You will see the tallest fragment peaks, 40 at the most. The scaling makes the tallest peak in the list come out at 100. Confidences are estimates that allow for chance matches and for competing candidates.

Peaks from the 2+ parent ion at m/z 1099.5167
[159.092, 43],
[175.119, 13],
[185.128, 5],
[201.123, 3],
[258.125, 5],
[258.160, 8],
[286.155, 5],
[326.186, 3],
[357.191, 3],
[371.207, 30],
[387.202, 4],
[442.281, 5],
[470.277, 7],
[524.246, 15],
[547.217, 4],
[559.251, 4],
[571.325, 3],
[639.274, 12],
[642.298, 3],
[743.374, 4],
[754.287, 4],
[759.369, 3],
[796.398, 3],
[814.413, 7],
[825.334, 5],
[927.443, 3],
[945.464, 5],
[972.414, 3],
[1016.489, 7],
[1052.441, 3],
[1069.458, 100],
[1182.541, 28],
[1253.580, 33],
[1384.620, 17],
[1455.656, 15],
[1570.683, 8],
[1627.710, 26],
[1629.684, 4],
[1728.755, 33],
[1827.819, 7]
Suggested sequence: LAWVTGDAMALPFADDSFDR - 99%
Formula: C99H144N24O31S
Calculated monoisotopic mass: 2197.0150 Da
Cleavages seen: 15 of 19
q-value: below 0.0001
Source protein: Ubiquinone/menaquinone biosynthesis C-methyltransferase UbiE (ubiE, A1BAN1)
Location: 116-135
Taxon: Paracoccus denitrificans
Labelled peaks: immonium W 159.092, y1 175.119, b2 185.128, VT internal 201.123, AW internal 258.125, WV-CO internal 258.160, WV internal 286.155, AWV internal 357.191, b3 371.207, WVT internal 387.202, a4 442.281, b4 470.277, y4 524.246, b5 571.325, y5 639.274, b7 743.374, b8-H2O 796.398, b8 814.413, y7 825.334, b9-H2O 927.443, y8 972.414, b10 1016.489, y9-NH3 1052.441, y9 1069.458, y10 1182.541, y11 1253.580, y12 1384.620, y13 1455.656, y14 1570.683, y15 1627.710, y16 1728.755, y17 1827.819

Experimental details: Sample: Paracoccus denitrificans SD1. Enzymatic digestion was performed using trypsin. Acquired on Orbitrap Exploris 480 with HCD.